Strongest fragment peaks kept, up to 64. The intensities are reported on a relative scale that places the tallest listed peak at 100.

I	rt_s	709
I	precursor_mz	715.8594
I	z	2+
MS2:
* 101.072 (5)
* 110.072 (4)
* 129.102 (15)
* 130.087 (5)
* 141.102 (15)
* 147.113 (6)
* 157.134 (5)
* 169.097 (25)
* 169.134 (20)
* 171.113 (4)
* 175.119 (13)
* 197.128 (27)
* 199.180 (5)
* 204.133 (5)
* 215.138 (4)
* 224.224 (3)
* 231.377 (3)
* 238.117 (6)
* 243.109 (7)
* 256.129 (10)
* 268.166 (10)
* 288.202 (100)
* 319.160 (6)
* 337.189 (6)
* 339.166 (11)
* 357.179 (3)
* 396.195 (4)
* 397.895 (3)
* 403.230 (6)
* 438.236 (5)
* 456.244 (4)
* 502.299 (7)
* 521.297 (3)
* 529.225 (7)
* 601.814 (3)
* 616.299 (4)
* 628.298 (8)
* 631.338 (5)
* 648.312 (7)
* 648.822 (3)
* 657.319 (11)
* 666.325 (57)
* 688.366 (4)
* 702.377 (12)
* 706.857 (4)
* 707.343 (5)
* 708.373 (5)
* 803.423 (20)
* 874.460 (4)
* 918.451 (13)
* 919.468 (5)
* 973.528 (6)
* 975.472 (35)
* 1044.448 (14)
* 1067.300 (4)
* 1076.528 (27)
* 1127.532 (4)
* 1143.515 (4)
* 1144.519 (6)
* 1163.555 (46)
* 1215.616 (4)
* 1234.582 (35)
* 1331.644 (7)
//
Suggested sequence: VPASTGDTAEVDIR
Posterior probability: 99%
Modifications: none
Theoretical neutral mass: 1429.7049 Da
Explained intensity: 76%
Bond coverage: 13 of 13
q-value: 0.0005
Measured neutral mass: 1429.704 Da
Fragment assignments: y1 +R (175.119), y2 +I (288.202), y3 +D (403.230), y4 +V (502.299), y5 +E (631.338), y6 +A (702.377), y7 +T (803.423), y8 +D (918.451), y9 +G (975.472), y10 +T (1076.528), y11 +S (1163.555), y12 +A (1234.582), y13 +P (1331.644), y13++ (666.325), b2 +VP (197.128), b3 +A (268.166), b5 +ST (456.244), b7 +GD (628.298), b12 (1143.515), y13-H2O++ (657.319), b4-H2O (337.189), b5-H2O (438.236), a2 (169.134), p-H2O++ (706.857), p-NH3++ (707.343), internal-PA-CO (141.102), internal-PA (169.097), internal-PAS-H2O (238.117), internal-PAS (256.129), internal-PAST (357.179), internal-PASTGD (529.225)

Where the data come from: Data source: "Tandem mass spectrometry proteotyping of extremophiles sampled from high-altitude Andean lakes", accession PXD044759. Sample details: organism: unclassified Chromatiaceae bacterium; strain: isolate SS13; material: cells. Digest: trypsin. What were the spectra measured on? Q Exactive HF.